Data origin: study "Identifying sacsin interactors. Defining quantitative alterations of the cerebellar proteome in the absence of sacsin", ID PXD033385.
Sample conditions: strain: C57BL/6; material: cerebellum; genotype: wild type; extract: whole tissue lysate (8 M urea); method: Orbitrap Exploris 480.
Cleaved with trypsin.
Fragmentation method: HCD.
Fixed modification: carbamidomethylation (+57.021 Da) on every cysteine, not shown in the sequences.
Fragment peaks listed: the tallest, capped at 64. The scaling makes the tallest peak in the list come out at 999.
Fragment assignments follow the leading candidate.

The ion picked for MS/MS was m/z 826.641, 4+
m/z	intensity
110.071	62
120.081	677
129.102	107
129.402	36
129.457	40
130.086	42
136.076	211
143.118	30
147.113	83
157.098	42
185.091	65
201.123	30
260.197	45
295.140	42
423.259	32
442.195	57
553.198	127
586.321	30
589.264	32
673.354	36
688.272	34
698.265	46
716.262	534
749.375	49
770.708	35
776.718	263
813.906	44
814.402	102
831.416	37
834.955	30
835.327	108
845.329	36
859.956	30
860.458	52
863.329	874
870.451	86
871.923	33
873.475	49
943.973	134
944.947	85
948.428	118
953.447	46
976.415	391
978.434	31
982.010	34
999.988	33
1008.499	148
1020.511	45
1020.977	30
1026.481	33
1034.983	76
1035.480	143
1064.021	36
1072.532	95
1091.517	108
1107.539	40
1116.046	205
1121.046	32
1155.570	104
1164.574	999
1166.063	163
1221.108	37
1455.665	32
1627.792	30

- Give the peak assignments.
  147.11 -> y1 +K; 260.20 -> y2 +L; 423.26 -> y3 +Y; 586.32 -> y4 +Y; 673.35 -> y5 +S; 873.48 -> y7 +SL; 749.38 -> y12++; 813.91 -> y13++ +E; 870.45 -> y14++ +L; 943.97 -> y15++ +F; 1008.50 -> y16++ +E; 1072.53 -> y17++ +Q; 1116.05 -> y18++ +S; 1164.57 -> y19++ +P; 776.72 -> y19+++; 1221.11 -> y20++ +I; 814.40 -> y20+++; 553.20 -> b6; 716.26 -> b7 +Y; 863.33 -> b8 +F; 976.42 -> b9 +I; 129.10 -> y1-H2O; 130.09 -> y1-NH3; 999.99 -> y16-NH3++; 1064.02 -> y17-NH3++; 1107.54 -> y18-NH3++; 1155.57 -> y19-H2O++; 698.27 -> b7-H2O; 845.33 -> b8-H2O; 688.27 -> a7; 157.10 -> int. PS-CO; 185.09 -> int. PS; 201.12 -> int. SL; 442.20 -> int. PSQE; 589.26 -> int. PSQEF; 110.07 -> H immonium; 120.08 -> F immonium; 136.08 -> Y immonium

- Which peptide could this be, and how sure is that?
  {"HGAGDDYFIPSQEFLEAERMHSLSYYLK": "confident"}

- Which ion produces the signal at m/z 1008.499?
  m/z 1008.499 corresponds to y16++, i.e. the last 16 residues (EFLEAERMHSLSYYLK), charge 2+.

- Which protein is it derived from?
  SPARC-like protein 1 (Sparcl1, P70663, Mus musculus), residues 343 to 370.